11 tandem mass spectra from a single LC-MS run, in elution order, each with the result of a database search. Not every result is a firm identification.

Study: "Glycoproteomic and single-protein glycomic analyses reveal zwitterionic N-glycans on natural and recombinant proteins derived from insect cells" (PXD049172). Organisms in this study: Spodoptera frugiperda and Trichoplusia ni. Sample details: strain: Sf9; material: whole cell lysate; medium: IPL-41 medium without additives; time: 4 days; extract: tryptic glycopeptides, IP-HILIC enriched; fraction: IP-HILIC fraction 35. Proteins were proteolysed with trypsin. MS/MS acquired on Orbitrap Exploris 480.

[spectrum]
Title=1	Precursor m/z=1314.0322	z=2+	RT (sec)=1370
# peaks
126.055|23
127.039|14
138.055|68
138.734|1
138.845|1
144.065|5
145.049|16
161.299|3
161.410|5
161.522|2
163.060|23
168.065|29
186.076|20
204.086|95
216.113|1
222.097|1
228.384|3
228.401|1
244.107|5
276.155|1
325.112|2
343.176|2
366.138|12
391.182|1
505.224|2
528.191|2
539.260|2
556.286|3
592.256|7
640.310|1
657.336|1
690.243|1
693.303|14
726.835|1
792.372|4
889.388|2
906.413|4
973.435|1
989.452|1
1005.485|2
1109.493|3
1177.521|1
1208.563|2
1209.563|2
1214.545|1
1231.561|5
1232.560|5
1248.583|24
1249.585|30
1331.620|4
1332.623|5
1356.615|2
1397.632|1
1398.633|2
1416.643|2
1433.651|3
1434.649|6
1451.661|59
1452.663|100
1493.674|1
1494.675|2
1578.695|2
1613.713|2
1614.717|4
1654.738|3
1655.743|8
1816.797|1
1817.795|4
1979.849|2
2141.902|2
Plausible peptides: {"GWVN(HexNAc2Hex6)VTSNDEK": "fairly high"}
Fragment ions: oxonium HexNAc fragment 138.055 | oxonium HexNAc fragment 144.065 | oxonium HexNAc-2H2O 168.065 | oxonium HexNAc-H2O 186.076 | oxonium HexNAc 204.086 | a2 216.113 | b2 244.107 | y2 276.155 | b3 343.176 | oxonium HexHexNAc 366.138 | y3 391.182 | y4 505.224 | oxonium Hex2HexNAc 528.191 | b5-NH3 539.260 | b5 556.286 | y5 592.256 | b6-NH3 640.310 | b6 657.336 | y6 693.303 | y7 792.372 | y8-NH3 889.388 | y8 906.413 | b9 973.435 | y9 1005.485 | Y0 1248.583 | Y0 iso1 1249.585 | Y1 1451.661 | Y1 iso1 1452.663 | Y2 1654.738 | Y3 1816.797

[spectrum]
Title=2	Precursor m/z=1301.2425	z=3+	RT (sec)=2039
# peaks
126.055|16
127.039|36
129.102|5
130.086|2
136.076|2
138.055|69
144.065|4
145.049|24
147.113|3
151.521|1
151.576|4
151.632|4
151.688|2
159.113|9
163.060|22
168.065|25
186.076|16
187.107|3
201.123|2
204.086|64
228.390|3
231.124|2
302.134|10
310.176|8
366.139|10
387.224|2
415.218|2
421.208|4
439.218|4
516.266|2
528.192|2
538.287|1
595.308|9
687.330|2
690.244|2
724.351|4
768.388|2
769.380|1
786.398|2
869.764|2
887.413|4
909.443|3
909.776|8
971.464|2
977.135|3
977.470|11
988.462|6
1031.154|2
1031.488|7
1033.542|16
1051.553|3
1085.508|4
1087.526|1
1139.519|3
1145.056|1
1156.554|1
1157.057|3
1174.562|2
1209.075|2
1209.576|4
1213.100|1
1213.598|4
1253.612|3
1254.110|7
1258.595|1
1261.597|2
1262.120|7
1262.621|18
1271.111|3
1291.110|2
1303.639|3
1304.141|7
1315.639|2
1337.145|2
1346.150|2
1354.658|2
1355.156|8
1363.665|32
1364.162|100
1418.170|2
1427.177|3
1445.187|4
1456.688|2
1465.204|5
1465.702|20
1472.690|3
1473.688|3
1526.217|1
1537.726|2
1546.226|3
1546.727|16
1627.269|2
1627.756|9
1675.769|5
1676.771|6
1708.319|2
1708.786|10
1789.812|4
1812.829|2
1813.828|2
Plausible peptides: {"SVDITNGVKHPN(HexNAc2Hex6)SSVTYEGVEYK": "fairly high"}
Fragment ions: y1-H2O 129.102 | y1-NH3 130.086 | immonium Y 136.076 | oxonium HexNAc fragment 138.055 | oxonium HexNAc fragment 144.065 | y1 147.113 | a2 159.113 | oxonium HexNAc-2H2O 168.065 | oxonium HexNAc-H2O 186.076 | b2 187.107 | int VT 201.123 | oxonium HexNAc 204.086 | b3 302.134 | y2 310.176 | oxonium HexHexNAc 366.139 | a4 387.224 | b4 415.218 | y3-H2O 421.208 | y3 439.218 | b5 516.266 | oxonium Hex2HexNAc 528.192 | y4 538.287 | y5 595.308 | b7 687.330 | y6 724.351 | b15 2+ 768.388 | b8-NH3 769.380 | b8 786.398 | y7 887.413 | Y1 3+ 909.443 | Y1 3+ iso1 909.776 | Y2 3+ 977.135 | y8 988.462 | Y3 3+ 1031.154 | b10-H2O 1033.542 | b10 1051.553 | y9 1087.526 | y10-H2O 1156.554 | y10 1174.562 | y11 1261.597 | Y0 2+ 1262.120 | Y0 2+ iso1 1262.621 | Y1 2+ 1363.665 | Y1 2+ iso1 1364.162 | Y2 2+ 1465.204 | y13 1472.690 | y13 iso1 1473.688 | Y3 2+ 1546.226

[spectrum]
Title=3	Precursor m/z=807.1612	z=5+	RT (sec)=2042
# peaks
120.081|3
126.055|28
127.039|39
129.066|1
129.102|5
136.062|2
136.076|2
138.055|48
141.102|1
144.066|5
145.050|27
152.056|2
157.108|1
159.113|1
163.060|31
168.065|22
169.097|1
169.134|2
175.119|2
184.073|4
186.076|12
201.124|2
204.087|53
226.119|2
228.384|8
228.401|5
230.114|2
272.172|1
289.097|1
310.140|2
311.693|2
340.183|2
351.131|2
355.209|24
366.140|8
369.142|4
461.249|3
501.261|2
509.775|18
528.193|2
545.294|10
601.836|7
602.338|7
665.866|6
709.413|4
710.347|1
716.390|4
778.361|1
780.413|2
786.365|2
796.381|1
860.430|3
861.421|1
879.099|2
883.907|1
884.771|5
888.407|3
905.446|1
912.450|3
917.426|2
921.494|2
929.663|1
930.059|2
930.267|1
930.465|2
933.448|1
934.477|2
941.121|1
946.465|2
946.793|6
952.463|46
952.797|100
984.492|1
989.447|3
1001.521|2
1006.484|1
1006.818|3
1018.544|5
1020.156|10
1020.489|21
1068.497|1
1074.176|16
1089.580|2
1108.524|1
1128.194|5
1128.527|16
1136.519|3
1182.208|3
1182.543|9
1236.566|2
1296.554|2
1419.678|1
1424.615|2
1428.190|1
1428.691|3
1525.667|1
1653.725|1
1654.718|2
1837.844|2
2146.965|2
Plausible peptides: {"RGEEN(HexNAc2Hex6)VTFC(cam)QTQLAPPDSPPRPR as its M+1 isotope": "fairly high"}
Fragment ions: immonium F 120.081 | oxonium HexNAc fragment 138.055 | int AP-CO 141.102 | oxonium HexNAc fragment 144.066 | y1-H2O 157.108 | oxonium HexNAc-2H2O 168.065 | int AP 169.097 | y1 175.119 | oxonium HexNAc-H2O 186.076 | int VT 201.124 | oxonium HexNAc 204.087 | int QT 230.114 | y2 272.172 | int C(cam)Q 289.097 | int PPD 310.140 | y5 2+ 311.693 | y9 3+ 340.183 | y6 2+ 355.209 | oxonium HexHexNAc 366.140 | y8 2+ 461.249 | y9-NH3 2+ 501.261 | y9 2+ 509.775 | oxonium Hex2HexNAc 528.193 | y10 2+ 545.294 | y11 2+ 601.836 | y11 2+ iso1 602.338 | y12 2+ 665.866 | y6 709.413 | y13 2+ 716.390 | y14 2+ 780.413 | y15 2+ 860.430 | Y0 3+ 884.771 | a8 905.446 | y8 921.494 | b8 933.448 | Y1 3+ 952.463 | Y1 3+ iso1 952.797 | y17 2+ 984.492 | y9-NH3 1001.521 | y9 1018.544 | Y2 3+ 1020.156 | Y2 3+ iso1 1020.489 | Y3 3+ 1074.176 | y10 1089.580 | Y4 3+ 1128.194 | Y4 3+ iso1 1128.527 | Y5 3+ 1182.208 | Y5 3+ iso1 1182.543 | Y1 2+ 1428.190 | Y1 2+ iso1 1428.691

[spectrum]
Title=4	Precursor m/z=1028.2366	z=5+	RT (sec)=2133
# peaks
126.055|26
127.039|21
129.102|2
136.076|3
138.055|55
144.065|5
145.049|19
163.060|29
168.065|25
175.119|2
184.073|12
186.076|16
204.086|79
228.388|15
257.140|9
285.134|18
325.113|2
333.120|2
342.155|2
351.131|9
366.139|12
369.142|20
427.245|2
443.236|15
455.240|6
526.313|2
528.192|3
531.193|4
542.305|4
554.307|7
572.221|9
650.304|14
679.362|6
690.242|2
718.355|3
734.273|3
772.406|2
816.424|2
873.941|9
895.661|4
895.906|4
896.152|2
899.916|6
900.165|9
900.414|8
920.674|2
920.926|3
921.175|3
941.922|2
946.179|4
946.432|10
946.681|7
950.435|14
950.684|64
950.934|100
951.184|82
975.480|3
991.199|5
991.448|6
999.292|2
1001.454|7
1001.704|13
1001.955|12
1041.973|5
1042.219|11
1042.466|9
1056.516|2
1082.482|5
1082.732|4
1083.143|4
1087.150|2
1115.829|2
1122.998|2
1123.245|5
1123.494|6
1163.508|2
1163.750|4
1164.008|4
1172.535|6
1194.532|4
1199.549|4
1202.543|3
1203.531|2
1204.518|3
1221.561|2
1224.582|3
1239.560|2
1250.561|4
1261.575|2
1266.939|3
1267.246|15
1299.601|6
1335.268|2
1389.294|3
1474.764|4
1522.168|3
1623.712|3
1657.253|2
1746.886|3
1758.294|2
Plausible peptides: unidentified

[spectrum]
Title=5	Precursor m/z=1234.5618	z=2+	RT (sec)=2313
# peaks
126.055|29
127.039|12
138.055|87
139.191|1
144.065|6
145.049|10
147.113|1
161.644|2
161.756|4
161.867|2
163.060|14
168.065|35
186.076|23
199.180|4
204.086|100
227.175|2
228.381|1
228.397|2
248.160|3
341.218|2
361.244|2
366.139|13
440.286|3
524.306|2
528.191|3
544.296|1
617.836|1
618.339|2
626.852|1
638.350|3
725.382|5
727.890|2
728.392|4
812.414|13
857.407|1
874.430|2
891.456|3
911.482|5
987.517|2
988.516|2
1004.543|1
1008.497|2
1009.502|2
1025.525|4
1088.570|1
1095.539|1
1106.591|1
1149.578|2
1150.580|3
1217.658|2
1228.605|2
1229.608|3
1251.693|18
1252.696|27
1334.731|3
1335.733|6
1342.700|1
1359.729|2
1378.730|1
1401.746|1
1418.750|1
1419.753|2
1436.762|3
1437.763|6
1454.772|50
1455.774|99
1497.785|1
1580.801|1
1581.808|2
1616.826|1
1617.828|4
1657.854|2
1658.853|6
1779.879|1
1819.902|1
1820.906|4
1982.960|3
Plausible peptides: {"LLN(HexNAc2Hex5)VSSNYLTK": "fairly high"}
Fragment ions: oxonium HexNAc fragment 138.055 | oxonium HexNAc fragment 144.065 | y1 147.113 | oxonium HexNAc-2H2O 168.065 | oxonium HexNAc-H2O 186.076 | a2 199.180 | oxonium HexNAc 204.086 | b2 227.175 | y2 248.160 | b3 341.218 | y3 361.244 | oxonium HexHexNAc 366.139 | b4 440.286 | y4 524.306 | oxonium Hex2HexNAc 528.191 | y5 638.350 | y6 725.382 | Y1 2+ 727.890 | b7 728.392 | y7 812.414 | b8-NH3 874.430 | b8 891.456 | y8 911.482 | b9-NH3 987.517 | b9-NH3 iso1 988.516 | b9 1004.543 | y9-NH3 1008.497 | y9 1025.525 | b10-NH3 1088.570 | Y0 1251.693 | Y0 iso1 1252.696 | Y1 1454.772 | Y2 1657.854 | Y3 1819.902

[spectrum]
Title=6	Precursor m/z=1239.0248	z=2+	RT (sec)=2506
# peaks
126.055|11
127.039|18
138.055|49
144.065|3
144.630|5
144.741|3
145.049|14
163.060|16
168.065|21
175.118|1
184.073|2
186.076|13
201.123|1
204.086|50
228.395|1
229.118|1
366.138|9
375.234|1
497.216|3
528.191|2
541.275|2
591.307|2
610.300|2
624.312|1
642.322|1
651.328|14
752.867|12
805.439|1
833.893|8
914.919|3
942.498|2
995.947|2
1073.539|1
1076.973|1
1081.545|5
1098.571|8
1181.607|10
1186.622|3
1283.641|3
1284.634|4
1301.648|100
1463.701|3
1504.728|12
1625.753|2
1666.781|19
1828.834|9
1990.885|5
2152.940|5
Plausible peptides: {"DLMHLN(HexNAc2Hex6)LSR": "fairly high"}
Fragment ions: oxonium HexNAc fragment 138.055 | oxonium HexNAc fragment 144.065 | oxonium HexNAc-2H2O 168.065 | y1 175.118 | oxonium HexNAc-H2O 186.076 | a2 201.123 | oxonium HexNAc 204.086 | b2 229.118 | oxonium HexHexNAc 366.138 | y3 375.234 | b4 497.216 | oxonium Hex2HexNAc 528.191 | b5 610.300 | Y1 2+ 651.328 | Y2 2+ 752.867 | Y3 2+ 833.893 | Y4 2+ 914.919 | Y5 2+ 995.947 | Y0 1098.571 | Y1 1301.648 | Y2 1504.728 | Y3 1666.781 | Y4 1828.834 | Y5 1990.885

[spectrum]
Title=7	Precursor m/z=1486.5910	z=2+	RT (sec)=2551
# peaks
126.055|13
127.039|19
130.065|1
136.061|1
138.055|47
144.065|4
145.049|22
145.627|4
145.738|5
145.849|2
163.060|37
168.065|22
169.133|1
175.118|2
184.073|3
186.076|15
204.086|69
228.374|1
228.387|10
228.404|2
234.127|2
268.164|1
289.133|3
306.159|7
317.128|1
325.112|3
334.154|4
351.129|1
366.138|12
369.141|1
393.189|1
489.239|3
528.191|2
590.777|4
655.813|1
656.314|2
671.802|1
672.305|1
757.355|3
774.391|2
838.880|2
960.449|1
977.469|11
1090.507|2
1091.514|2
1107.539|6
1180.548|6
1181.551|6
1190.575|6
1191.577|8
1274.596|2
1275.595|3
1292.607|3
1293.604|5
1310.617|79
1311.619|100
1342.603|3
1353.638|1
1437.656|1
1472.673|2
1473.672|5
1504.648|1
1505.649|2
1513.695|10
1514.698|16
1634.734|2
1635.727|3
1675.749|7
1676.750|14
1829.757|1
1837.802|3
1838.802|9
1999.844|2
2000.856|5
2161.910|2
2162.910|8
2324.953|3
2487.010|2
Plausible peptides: {"WFPVAN(HexNAc2Hex9)MSR": "fairly high"}
Fragment ions: oxonium HexNAc fragment 138.055 | oxonium HexNAc fragment 144.065 | oxonium HexNAc-2H2O 168.065 | y1 175.118 | oxonium HexNAc-H2O 186.076 | oxonium HexNAc 204.086 | int PVA 268.164 | a2 306.159 | int ANM 317.128 | b2 334.154 | oxonium HexHexNAc 366.138 | y3 393.189 | oxonium Hex2HexNAc 528.191 | Y1 2+ 655.813 | y7-NH3 757.355 | y7 774.391 | Y0 1107.539 | Y1 1310.617 | Y1 iso1 1311.619 | Y2 1513.695 | Y2 iso1 1514.698 | Y3 1675.749 | Y4 1837.802 | Y5 1999.844

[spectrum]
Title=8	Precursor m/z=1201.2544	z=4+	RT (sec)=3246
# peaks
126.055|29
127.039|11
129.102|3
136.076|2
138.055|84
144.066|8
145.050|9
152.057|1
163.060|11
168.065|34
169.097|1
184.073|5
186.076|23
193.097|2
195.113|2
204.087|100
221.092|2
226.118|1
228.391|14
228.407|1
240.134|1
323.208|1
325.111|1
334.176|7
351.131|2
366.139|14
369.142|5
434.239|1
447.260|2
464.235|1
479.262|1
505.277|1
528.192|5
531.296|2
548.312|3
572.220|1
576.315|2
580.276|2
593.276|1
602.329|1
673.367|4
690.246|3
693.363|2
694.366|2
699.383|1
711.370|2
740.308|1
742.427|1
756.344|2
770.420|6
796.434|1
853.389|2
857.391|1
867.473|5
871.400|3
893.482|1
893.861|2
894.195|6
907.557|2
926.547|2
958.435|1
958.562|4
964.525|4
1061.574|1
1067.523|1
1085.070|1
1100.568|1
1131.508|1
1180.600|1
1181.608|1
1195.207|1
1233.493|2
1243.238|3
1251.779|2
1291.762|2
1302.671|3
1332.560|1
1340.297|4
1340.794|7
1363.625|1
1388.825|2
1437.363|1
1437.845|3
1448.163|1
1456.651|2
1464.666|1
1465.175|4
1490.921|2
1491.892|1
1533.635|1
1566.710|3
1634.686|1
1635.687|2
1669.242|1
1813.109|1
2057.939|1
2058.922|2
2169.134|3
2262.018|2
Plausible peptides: unidentified

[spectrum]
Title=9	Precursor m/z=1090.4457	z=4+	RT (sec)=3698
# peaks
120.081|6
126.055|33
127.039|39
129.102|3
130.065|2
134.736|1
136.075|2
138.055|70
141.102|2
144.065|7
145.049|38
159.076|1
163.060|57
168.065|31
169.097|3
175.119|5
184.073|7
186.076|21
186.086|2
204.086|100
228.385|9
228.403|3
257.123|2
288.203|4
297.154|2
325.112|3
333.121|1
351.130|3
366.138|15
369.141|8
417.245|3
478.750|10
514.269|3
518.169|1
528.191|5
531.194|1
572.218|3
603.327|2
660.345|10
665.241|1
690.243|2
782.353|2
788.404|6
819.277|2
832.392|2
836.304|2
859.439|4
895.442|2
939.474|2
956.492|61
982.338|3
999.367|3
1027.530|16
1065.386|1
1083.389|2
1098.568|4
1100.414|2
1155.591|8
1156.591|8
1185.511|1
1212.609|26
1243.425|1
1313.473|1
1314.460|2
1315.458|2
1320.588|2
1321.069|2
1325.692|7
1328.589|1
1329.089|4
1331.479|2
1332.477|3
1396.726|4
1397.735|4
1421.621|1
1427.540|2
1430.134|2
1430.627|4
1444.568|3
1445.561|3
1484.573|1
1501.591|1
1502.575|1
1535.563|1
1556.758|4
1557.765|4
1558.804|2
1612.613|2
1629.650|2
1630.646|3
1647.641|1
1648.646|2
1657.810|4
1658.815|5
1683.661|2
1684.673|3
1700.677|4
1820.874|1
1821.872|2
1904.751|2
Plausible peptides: {"SAEDDFGN(HexNAc2Hex8)YTC(cam)ALGGAAPAQGWELR": "fairly high"}
Fragment ions: immonium F 120.081 | immonium Y 136.075 | oxonium HexNAc fragment 138.055 | int AP-CO 141.102 | oxonium HexNAc fragment 144.065 | b2 159.076 | oxonium HexNAc-2H2O 168.065 | int AP 169.097 | y1 175.119 | oxonium HexNAc-H2O 186.076 | int QG 186.086 | oxonium HexNAc 204.086 | int AQG 257.123 | y2 288.203 | int PAQ 297.154 | int TC(cam)A 333.121 | oxonium HexHexNAc 366.138 | y3 417.245 | y8 2+ 478.750 | y9 2+ 514.269 | b5 518.169 | oxonium Hex2HexNAc 528.191 | y4 603.327 | y5 660.345 | b6 665.241 | y6 788.404 | b8-NH3 819.277 | b8 836.304 | y7 859.439 | y8-NH3 939.474 | y8 956.492 | b9-NH3 982.338 | b9 999.367 | y9 1027.530 | b10-NH3 1083.389 | y10 1098.568 | b10 1100.414 | y11 1155.591 | y11 iso1 1156.591 | y12 1212.609 | b11-NH3 1243.425 | b12-H2O 1313.473 | b12-NH3 1314.460 | b12-NH3 iso1 1315.458 | y13 1325.692 | Y0 2+ 1328.589 | Y0 2+ iso1 1329.089 | b12 1331.479 | b12 iso1 1332.477 | y14 1396.726 | y14 iso1 1397.735 | b13-NH3 1427.540 | Y1 2+ 1430.134 | Y1 2+ iso1 1430.627 | b13 1444.568 | b13 iso1 1445.561 | b14-NH3 1484.573 | b14 1501.591 | y15 1556.758 | y15 iso1 1557.765 | b16-NH3 1612.613 | b16 1629.650 | b16 iso1 1630.646 | y16 1657.810 | y16 iso1 1658.815 | b17-NH3 1683.661 | b17-NH3 iso1 1684.673 | b17 1700.677 | y17 1820.874 | y17 iso1 1821.872

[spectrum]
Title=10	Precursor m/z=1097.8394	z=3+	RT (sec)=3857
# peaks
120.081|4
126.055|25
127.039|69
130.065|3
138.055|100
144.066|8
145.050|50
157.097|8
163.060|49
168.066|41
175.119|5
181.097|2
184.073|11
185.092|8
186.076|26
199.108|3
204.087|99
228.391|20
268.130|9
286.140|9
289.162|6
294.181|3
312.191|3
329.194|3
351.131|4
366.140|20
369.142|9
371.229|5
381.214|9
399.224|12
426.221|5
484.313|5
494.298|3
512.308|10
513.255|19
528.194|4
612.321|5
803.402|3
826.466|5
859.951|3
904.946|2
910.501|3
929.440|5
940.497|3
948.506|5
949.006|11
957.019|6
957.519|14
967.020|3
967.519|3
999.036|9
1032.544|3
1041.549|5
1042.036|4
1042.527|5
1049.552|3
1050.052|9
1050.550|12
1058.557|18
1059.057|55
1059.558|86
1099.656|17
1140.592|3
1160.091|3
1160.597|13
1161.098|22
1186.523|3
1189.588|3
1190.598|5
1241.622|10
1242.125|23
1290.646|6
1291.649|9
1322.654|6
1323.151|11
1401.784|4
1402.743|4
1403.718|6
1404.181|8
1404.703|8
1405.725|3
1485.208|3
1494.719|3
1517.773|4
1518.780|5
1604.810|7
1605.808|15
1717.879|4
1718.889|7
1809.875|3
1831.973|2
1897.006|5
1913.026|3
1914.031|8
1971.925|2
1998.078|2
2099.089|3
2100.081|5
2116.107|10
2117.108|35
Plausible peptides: {"SPTLLSNLTFLNVSHNR + an N-glycan of composition HexNAc2Hex6 (+1378.476 Da) (site open)": "fairly high"}
Fragment ions: immonium F 120.081 | oxonium HexNAc fragment 138.055 | oxonium HexNAc fragment 144.066 | a2 157.097 | oxonium HexNAc-2H2O 168.066 | y1 175.119 | b2 185.092 | oxonium HexNAc-H2O 186.076 | oxonium HexNAc 204.087 | b3-H2O 268.130 | b3 286.140 | y2 289.162 | int PTL-H2O 294.181 | int PTL 312.191 | oxonium HexHexNAc 366.140 | a4 371.229 | b4-H2O 381.214 | b4 399.224 | y3 426.221 | a5 484.313 | b5-H2O 494.298 | b5 512.308 | y4 513.255 | oxonium Hex2HexNAc 528.194 | y5 612.321 | b8 826.466 | Y0 2+ 957.019 | Y0 2+ iso1 957.519 | Y1 2+ 1058.557 | Y2 2+ 1160.091 | Y0 1913.026 | Y1 2116.107

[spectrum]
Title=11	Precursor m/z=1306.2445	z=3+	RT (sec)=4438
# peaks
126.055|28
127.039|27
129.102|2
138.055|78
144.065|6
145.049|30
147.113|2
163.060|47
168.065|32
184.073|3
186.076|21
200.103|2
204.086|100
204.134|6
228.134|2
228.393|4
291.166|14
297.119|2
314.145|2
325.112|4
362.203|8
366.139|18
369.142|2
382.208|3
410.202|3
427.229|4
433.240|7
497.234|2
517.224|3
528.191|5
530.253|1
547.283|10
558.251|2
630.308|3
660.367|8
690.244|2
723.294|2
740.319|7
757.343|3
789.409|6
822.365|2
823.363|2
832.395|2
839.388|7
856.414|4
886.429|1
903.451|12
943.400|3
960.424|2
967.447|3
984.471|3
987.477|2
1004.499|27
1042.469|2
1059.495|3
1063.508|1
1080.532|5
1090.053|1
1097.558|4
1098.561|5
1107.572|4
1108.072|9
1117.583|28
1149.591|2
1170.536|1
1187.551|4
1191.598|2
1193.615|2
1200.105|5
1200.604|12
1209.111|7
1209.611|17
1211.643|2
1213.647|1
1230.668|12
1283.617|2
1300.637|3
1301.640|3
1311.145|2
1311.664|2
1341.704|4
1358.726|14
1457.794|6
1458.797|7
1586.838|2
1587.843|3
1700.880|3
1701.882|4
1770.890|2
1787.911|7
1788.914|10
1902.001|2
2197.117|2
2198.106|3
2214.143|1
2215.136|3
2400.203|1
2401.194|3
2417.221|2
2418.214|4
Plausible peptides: {"QAN(HexNAc2Hex8)ISNEVQILTNELNAASGK": "fairly high"}
Fragment ions: y1-H2O 129.102 | oxonium HexNAc fragment 138.055 | oxonium HexNAc fragment 144.065 | y1 147.113 | oxonium HexNAc-2H2O 168.065 | oxonium HexNAc-H2O 186.076 | b2 200.103 | oxonium HexNAc 204.086 | y2 204.134 | int NI 228.134 | y3 291.166 | b3-NH3 297.119 | b3 314.145 | y4 362.203 | oxonium HexHexNAc 366.139 | b4-NH3 410.202 | b4 427.229 | y5 433.240 | b5-NH3 497.234 | oxonium Hex2HexNAc 528.191 | y6-NH3 530.253 | y6 547.283 | y7 660.367 | b7-NH3 740.319 | b7 757.343 | y8 789.409 | b8-NH3 839.388 | b8 856.414 | y9-NH3 886.429 | y9 903.451 | b9-NH3 967.447 | b9 984.471 | y10-NH3 987.477 | y10 1004.499 | b10-NH3 1080.532 | b10 1097.558 | b10 iso1 1098.561 | Y0 2+ 1107.572 | Y0 2+ iso1 1108.072 | y11 1117.583 | b11-NH3 1193.615 | Y1 2+ 1209.111 | Y1 2+ iso1 1209.611 | y12-NH3 1213.647 | y12 1230.668 | y13-NH3 1341.704 | y13 1358.726 | y14 1457.794 | y14 iso1 1458.797 | y15 1586.838 | y15 iso1 1587.843 | y16 1700.880 | y16 iso1 1701.882 | y17-NH3 1770.890 | y17 1787.911 | y17 iso1 1788.914 | Y0 2214.143 | Y0 iso1 2215.136 | Y1 2417.221 | Y1 iso1 2418.214